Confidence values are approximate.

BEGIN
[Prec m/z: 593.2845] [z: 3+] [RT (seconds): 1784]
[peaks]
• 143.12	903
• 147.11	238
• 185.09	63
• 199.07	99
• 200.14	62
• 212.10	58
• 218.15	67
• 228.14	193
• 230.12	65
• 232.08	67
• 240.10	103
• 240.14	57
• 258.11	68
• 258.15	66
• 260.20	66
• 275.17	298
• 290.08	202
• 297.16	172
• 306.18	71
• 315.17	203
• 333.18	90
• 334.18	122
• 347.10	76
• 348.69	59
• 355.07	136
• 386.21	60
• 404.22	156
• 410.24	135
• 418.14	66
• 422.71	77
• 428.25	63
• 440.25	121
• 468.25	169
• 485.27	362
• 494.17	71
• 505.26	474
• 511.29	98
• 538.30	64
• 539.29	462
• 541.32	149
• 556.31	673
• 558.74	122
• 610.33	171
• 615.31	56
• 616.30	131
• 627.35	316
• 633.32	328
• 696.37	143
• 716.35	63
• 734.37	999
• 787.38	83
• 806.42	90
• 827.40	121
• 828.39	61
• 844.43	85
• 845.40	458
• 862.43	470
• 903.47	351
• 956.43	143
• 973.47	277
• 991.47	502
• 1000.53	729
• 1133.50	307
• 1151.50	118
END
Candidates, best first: {"(cam)-LGSLGAAC(cam)EQTQTEGAK": "fair"}
Annotated peaks:
- 147.11: y1
- 218.15: y2
- 275.17: y3
- 404.22: y4
- 505.26: y5
- 633.32: y6
- 734.37: y7
- 862.43: y8
- 991.47: y9
- 1151.50: y10
- 228.14: b2
- 315.17: b3
- 428.25: b4
- 485.27: b5
- 556.31: b6
- 627.35: b7
- 787.38: b8
- 258.15: y3-NH3
- 386.21: y4-H2O
- 615.31: y6-H2O
- 616.30: y6-NH3
- 716.35: y7-H2O
- 844.43: y8-H2O
- 845.40: y8-NH3
- 422.71: y8-H2O 2+
- 973.47: y9-H2O
- 1133.50: y10-H2O
- 297.16: b3-H2O
- 410.24: b4-H2O
- 538.30: b6-H2O
- 143.12: a1
- 200.14: a2
- 212.10: QT-H2O internal
- 230.12: QT internal
- 232.08: AC(cam) internal
- 290.08: C(cam)E internal
- 418.14: C(cam)EQ internal

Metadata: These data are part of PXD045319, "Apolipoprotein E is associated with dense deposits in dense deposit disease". The sample is from Homo sapiens. Enzymatic digestion was performed using trypsin.